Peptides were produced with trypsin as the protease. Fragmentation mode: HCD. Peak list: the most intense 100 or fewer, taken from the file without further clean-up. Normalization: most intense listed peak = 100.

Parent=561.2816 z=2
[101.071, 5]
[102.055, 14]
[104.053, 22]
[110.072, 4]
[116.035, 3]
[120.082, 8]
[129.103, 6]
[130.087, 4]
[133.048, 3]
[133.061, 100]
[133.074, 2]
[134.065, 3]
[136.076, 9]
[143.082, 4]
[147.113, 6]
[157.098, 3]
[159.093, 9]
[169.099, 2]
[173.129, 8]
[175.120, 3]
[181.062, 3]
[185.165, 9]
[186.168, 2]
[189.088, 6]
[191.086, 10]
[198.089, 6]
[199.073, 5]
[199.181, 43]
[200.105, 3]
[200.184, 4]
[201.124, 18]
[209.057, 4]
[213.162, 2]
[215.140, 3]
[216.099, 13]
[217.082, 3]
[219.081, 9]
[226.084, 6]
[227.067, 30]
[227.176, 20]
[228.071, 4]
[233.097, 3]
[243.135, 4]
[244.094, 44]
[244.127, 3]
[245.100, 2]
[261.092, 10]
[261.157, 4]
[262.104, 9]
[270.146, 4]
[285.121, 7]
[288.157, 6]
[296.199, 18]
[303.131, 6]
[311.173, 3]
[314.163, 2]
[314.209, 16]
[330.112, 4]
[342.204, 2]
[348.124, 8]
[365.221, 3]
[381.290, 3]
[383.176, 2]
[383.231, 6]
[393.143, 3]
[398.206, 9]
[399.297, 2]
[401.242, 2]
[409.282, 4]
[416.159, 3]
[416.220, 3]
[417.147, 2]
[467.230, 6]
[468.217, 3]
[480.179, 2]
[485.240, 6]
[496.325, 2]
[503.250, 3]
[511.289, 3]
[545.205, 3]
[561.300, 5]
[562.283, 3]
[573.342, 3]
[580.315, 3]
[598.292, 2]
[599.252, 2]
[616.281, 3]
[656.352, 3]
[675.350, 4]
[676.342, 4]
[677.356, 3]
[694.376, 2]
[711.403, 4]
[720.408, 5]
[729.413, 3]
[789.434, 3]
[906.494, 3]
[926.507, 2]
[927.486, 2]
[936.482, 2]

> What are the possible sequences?
LISLSQSMEN - 0.99

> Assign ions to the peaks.
101.07 = imm. Q | 102.06 = imm. E | 104.05 = imm. M | 116.04 = y1-NH3 | 133.06 = y1 | 134.07 = y1 isotope | 173.13 = int(IS-CO) | 191.09 = int(SM-CO) | 198.09 = int(SQ-H2O) | 199.18 = a2 | 200.18 = a2 isotope | 201.12 = int(IS) | 216.10 = int(SQ) | 219.08 = int(SM) | 227.18 = b2 | 233.10 = int(ME-CO) | 244.09 = y2-H2O | 245.10 = y2-H2O isotope | 261.09 = int(ME) | 262.10 = y2 | 270.15 = int(SLS-H2O) | 285.12 = int(SQS-H2O) | 288.16 = int(SLS) | 296.20 = b3-H2O | 303.13 = int(SQS) | 314.21 = b3 | 330.11 = int(SME-H2O) | 348.12 = int(SME) | 393.14 = y3 | 401.24 = int(ISLS) | 409.28 = b4-H2O | 480.18 = y4 | 711.40 = b7-H2O | 729.41 = b7

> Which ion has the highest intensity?
The ion observed at m/z 133.061 is y1. It represents the last residue (N), charge 1+.

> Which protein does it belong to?
Protein ATP11, mitochondrial (ATP11, P32453), residues 309 to 318.